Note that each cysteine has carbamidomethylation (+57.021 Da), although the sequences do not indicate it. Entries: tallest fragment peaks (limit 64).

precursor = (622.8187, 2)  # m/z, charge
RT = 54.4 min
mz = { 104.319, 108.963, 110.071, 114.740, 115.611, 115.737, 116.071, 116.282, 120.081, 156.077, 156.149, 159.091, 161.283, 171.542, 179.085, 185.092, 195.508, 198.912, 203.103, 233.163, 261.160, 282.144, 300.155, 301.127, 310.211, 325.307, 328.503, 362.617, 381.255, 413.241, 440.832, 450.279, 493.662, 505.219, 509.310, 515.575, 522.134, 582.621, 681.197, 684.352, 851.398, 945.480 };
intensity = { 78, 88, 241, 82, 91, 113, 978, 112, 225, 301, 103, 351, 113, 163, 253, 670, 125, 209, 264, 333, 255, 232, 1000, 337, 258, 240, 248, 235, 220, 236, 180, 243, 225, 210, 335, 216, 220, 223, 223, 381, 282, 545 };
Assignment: FLWNPSSLPSP
Chance of being right: 99%
Elemental formula: C60H85N13O16
Calculated mass: 1243.6237 Da
Mass error: -0.7 ppm
Share of listed intensity explained: 51%
Bond coverage: 6 of 10
Precursor neutral mass: 1243.623 Da
Residues the ladder does not order: F1-L2, W3-N4, P5-S7
Identified fragments:
mz,ion
116.07,y_1
203.10,y_2
300.16,y_3
413.24,y_4
684.35,y_7
261.16,b_2
945.48,b_8
185.09,y_2-H2O
282.14,y_3-H2O
233.16,a_2
301.13,internal WN
120.08,imm F
159.09,imm W

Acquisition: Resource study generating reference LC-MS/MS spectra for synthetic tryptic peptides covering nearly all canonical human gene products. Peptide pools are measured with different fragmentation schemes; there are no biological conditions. Experimental condition: run type: standard. Fragmentation used: HCD. Sample: chemically synthesised peptides.